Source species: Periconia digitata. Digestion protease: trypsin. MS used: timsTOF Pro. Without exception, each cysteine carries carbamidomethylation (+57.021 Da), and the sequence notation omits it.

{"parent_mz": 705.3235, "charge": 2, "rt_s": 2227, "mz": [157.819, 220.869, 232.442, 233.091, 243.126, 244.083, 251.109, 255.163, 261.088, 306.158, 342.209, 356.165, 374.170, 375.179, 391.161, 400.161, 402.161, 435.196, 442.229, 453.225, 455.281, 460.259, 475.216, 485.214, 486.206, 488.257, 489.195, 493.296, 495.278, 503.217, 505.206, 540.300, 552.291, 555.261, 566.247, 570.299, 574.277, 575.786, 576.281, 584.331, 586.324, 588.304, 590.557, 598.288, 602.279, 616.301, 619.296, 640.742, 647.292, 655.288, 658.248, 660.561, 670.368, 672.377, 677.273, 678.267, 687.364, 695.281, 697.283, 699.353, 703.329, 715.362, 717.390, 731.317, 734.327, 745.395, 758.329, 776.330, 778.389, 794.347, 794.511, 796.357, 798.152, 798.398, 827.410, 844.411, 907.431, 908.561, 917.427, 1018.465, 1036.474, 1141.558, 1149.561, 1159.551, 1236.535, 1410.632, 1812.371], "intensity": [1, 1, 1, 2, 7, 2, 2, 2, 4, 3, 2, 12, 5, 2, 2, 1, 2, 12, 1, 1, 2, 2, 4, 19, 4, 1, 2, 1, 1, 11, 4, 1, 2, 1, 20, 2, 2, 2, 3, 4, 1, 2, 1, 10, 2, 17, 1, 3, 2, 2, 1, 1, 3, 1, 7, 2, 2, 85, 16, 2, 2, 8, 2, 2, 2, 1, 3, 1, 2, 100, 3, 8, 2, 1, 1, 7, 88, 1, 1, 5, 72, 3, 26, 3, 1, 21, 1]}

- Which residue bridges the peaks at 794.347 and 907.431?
  With a residue mass of 113.084, leucine or isoleucine (L/I) matches the gap of 113.084.

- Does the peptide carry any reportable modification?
  No.

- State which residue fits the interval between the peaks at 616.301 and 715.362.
  Subtraction gives 99.061, which matches the residue mass of valine (V) (99.068).

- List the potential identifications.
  {"EMLELVEMEMR": "99%"}

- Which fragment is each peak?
  m/z 794.347: y6
m/z 907.431: y7
m/z 695.281: y5
m/z 1036.474: y8
m/z 1149.561: y9
m/z 566.247: y4
m/z 485.214: b4-H2O
m/z 616.301: b5
m/z 435.196: y3
m/z 356.165: b3-H2O
m/z 503.217: b4
m/z 598.288: b5-H2O
m/z 715.362: b6
m/z 844.411: b7
m/z 677.273: y5-H2O
m/z 374.170: b3
m/z 1018.465: y8-H2O
m/z 475.216: a4
m/z 261.088: b2
m/z 306.158: y2
m/z 233.091: a2
m/z 588.304: a5
m/z 489.195: internal VEME
m/z 678.267: y5-NH3
m/z 455.281: internal LELV
m/z 776.330: y6-H2O

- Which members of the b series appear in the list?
  b2, b3, b4, b5, b6 and b7.

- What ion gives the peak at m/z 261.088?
  m/z: 261.088 | Ion: b2 | Description: the first 2 residues (EM), charge 1+

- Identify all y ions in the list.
  y2, y3, y4, y5, y6, y7, y8 and y9.

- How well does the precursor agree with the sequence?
  m/z (calc) = 705.3273; error = -5.4 ppm.